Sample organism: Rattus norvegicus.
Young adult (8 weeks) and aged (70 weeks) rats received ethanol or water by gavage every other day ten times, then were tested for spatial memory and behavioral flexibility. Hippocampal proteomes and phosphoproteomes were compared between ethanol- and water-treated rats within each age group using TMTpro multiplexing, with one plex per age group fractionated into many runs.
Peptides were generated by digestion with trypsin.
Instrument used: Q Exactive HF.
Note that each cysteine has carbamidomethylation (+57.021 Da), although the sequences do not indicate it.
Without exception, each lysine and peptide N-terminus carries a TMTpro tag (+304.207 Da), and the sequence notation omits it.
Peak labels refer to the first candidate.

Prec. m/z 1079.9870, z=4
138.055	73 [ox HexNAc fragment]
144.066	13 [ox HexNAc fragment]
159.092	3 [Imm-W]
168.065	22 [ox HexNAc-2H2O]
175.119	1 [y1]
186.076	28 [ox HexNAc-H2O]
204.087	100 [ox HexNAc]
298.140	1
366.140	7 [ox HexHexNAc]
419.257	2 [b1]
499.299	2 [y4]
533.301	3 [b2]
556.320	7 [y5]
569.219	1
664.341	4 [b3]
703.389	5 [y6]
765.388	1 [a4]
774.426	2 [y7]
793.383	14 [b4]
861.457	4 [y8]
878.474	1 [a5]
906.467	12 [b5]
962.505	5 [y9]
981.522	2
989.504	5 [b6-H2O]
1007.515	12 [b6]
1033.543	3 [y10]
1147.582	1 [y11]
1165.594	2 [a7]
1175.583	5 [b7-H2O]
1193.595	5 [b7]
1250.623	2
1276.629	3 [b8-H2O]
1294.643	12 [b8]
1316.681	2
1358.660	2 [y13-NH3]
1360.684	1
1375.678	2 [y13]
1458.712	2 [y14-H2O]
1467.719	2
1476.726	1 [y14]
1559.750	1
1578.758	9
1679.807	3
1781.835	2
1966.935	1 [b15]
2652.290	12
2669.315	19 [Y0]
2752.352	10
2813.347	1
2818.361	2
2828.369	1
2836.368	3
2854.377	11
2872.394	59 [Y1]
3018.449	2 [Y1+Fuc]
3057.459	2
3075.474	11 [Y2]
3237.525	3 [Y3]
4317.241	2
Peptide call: NNMEITWTPMN[Glycan:HexNAc5Hex3Fuc1]ATSAFGPNLR (strong)
PTMs: an N-glycan of composition HexNAc5Hex3Fuc1 on N11; Molecular formula: C174[13C]7H287N35[15N]2O79S2; Source protein: Neurofascin (Nfasc, P97685); Location: 742-762; Observed mass: 4315.919 Da; Order not shown by the fragments: P9-M10, P18-L20